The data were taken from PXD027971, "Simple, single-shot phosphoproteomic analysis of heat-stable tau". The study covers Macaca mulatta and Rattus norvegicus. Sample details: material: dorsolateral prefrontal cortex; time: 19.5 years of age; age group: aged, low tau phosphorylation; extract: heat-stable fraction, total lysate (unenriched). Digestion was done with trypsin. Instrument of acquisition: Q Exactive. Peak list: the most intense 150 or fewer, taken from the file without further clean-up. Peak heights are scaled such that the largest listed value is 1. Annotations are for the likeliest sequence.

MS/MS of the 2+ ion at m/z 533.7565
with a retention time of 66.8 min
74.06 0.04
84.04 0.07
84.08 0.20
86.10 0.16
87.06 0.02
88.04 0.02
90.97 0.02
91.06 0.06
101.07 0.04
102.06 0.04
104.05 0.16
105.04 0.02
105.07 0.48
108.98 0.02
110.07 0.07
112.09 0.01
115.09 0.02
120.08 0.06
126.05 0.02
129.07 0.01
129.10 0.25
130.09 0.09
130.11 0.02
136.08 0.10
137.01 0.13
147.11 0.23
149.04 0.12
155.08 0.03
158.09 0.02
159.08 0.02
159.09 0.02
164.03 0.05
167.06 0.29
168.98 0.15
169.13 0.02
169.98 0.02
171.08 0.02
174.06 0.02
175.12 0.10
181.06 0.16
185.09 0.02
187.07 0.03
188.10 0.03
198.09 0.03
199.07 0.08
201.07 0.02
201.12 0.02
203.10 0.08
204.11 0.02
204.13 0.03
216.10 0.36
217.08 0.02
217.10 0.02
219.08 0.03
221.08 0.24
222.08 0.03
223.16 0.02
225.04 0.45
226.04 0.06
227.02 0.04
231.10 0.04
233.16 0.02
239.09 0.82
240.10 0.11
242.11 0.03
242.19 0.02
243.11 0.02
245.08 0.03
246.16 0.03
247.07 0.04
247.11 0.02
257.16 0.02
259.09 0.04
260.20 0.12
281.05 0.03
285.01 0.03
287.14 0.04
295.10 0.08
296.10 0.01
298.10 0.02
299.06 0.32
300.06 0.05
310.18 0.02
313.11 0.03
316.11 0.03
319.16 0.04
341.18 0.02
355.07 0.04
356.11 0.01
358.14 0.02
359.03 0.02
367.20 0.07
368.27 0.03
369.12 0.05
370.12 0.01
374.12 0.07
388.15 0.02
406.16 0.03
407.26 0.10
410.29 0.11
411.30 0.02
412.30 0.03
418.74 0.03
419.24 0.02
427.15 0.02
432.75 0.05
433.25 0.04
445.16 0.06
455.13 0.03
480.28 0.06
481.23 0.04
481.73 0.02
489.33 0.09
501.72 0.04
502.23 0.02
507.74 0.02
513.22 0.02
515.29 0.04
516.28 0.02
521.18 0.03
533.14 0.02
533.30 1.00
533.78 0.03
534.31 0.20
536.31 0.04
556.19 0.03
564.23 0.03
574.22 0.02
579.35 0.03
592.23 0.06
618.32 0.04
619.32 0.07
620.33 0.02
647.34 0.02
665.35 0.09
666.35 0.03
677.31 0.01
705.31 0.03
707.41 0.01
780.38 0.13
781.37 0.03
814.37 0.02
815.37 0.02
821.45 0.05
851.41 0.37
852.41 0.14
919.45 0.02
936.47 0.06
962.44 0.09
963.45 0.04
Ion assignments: immonium E-H2O at 84.04; immonium K-NH3 at 84.08; immonium L/I at 86.10; immonium D at 88.04; immonium Q at 101.07; immonium E at 102.06; immonium F at 120.08; y1-H2O at 129.10; y1-NH3 at 130.09; y1-H2O 13C at 130.11; y1 at 147.11; a2 at 188.10; b2-H2O at 198.09; b2-NH3 at 199.07; b2 at 216.10; b2 13C at 217.10; y2-H2O at 242.19; y2 at 260.20; b3 at 287.14; int. ADE-H2O at 298.10; int. ADE at 316.11; int. DEE-H2O at 356.11; int. DEE at 374.12; int. EEF-H2O at 388.15; int. EEF at 406.16; y3 at 407.26; int. ADEE at 445.16; y8-H2O++ at 481.23; y8-H2O++ 13C at 481.73; int. DEEF at 521.18; y4 at 536.31; y5-H2O at 647.34; y5 at 665.35; y5 13C at 666.35; y6 at 780.38; y6 13C at 781.37; y7 at 851.41; y7 13C at 852.41; y8-NH3 at 962.44; y8-NH3 13C at 963.45
Proposed peptides:
#1 SQADEEFLK [99%]
Modified residues: none
Theoretical neutral mass: 1065.4979 Da
Share of listed intensity explained: 30%
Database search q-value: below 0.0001
Order not shown by the fragments: S1-Q2
Probably mixed in: MDNQVLGYK, 2+, precursor 534.26. Ions: b2 at 247.07; y2 at 310.18; y3 at 367.20; y4 at 480.28; y5 at 579.35; y6 at 707.41; y7 at 821.45; y8 at 936.47